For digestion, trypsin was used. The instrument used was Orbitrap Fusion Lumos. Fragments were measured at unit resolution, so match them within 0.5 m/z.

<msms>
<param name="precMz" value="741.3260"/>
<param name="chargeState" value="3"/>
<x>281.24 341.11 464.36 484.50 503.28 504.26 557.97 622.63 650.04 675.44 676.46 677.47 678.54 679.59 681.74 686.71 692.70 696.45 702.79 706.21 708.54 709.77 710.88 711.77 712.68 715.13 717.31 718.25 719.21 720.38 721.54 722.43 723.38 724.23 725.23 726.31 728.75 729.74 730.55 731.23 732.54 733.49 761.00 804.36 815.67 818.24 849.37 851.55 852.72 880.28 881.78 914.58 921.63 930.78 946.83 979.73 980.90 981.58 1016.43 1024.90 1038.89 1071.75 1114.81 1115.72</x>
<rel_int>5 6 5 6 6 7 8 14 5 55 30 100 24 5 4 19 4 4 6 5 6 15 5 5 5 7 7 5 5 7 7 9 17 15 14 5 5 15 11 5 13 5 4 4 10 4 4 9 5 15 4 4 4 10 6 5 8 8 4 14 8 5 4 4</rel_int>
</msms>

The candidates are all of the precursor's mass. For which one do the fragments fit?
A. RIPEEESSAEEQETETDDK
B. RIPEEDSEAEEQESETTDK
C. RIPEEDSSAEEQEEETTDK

Answer: C
Matched b and y ions stand at 4 for A, 7 for B and 14 for C.

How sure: near certain, 99%
Peak identities:
b12-18(2+)	677.47
b12(2+)	686.71
b6-17	723.38
b15(2+)	880.28
y18-17(2+) or y18-18(2+)	1024.90
b11(2+)	622.63
b16(2+)	930.78
b14(2+)	815.67
y6 or b6-18	722.43
y7	851.55
b17(2+)	980.90
b10(2+)	557.97
y7+i	852.72
y4	464.36
b8	914.58